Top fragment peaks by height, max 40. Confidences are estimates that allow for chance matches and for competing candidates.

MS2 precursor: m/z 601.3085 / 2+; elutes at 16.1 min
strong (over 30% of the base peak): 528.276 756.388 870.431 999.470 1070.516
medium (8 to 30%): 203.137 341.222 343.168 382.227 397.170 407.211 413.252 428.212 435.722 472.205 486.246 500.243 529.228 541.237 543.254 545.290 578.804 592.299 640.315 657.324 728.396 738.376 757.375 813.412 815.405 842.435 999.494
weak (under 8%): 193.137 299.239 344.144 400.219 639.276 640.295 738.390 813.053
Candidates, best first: {"KVNADEVGGEAL": "very strong, 99%"}
Mods: none | Formula: C50H84N14O20 | Mass error: +3.2 ppm | Explained intensity: 72% | Cleavages seen: 8 of 11 | Observed mass: 1200.602 Da
What each peak is:
203.137: y2
344.144: int. DEV
407.211: b8 2+
413.252: b4
428.212: y5-H2O
435.722: b9 2+
500.243: b10 2+
528.276: b5
545.290: y6
592.299: p-H2O 2+
640.295: b6-NH3
657.324: b6
728.396: a7
738.376: b7-H2O
756.388: b7
813.412: b8
842.435: a9
870.431: b9
999.470: b10
1070.516: b11

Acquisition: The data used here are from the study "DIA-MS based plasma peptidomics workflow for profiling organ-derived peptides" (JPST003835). This sample is of Mus musculus origin. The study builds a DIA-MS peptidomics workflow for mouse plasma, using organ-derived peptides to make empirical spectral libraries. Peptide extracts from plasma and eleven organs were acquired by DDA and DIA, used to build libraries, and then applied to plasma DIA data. Conditions of this sample: material: plasma; extract: endogenous peptide extract. No enzymatic digestion preceded the measurement of these peptides. The instrument used was timsTOF HT.